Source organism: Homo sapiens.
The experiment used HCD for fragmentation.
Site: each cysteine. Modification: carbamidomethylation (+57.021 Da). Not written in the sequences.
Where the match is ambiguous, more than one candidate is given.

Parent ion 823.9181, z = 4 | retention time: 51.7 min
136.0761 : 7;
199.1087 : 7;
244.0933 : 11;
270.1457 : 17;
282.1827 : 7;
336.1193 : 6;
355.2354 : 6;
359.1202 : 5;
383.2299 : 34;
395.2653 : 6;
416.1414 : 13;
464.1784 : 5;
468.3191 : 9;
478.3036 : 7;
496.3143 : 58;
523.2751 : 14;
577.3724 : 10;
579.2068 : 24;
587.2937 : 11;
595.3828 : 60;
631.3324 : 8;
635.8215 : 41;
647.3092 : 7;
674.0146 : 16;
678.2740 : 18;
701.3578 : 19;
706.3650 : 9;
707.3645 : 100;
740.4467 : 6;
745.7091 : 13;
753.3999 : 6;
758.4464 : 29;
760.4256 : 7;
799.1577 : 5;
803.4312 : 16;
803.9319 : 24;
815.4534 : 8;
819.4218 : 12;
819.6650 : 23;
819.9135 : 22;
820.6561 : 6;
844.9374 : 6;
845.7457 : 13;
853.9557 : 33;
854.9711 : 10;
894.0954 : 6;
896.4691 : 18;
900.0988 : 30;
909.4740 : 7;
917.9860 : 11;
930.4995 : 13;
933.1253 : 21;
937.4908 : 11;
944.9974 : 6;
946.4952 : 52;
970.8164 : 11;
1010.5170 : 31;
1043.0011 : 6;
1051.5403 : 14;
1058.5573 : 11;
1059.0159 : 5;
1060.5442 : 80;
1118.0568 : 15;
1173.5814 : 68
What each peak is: 803.4312 y13^2, 853.9557 y14^2 +T, 917.9860 y15^2 +Q, 946.4952 y16^2 +G, 631.3324 y16^3, 1060.5442 y18^2 +PM, 707.3645 y18^3, 1118.0568 y19^2 +D, 745.7091 y19^3, 845.7457 y22^3 +GDQ, 900.0988 y23^3 +Y, 933.1253 y24^3 +V, 970.8164 y25^3 +I, 199.1087 b2 +TP, 270.1457 b3 +A, 383.2299 b4 +L, 496.3143 b5 +I, 595.3828 b6 +V, 758.4464 b7 +Y, 930.4995 b9 +GD, 1058.5573 b10 +Q, 1173.5814 b11 +D, 909.4740 y15-NH3^2, 937.4908 y16-H2O^2, 1051.5403 y18-H2O^2, 478.3036 b5-H2O, 577.3724 b6-H2O, 355.2354 a4, 468.3191 a5, 819.4218 p-H2O^4, 819.6650 p-NH3^4, 244.0933 internal-DQ, 282.1827 internal-PAL, 336.1193 internal-YGD, 359.1202 internal-DQD, 395.2653 internal-PALI, 416.1414 internal-GDQD, 464.1784 internal-YGDQ, 136.0761 immonium Y, 803.9319 y13^2 isotope, 819.9135 p-NH3^4 isotope
What it could be:
* TPALIVYGDQDPMGQTSFEHLKQ[Deamidated]LPNHRV, about even
* TPALIVYGDQDPMGQTSFEHLKQLPN[Deamidated]HRV, less likely
These differ only in where the modification sits.
Protein: Putative protein-lysine deacylase ABHD14B (ABHD14B, Q96IU4)
Protein's organism: Homo sapiens
Precursor neutral mass: 3291.643 Da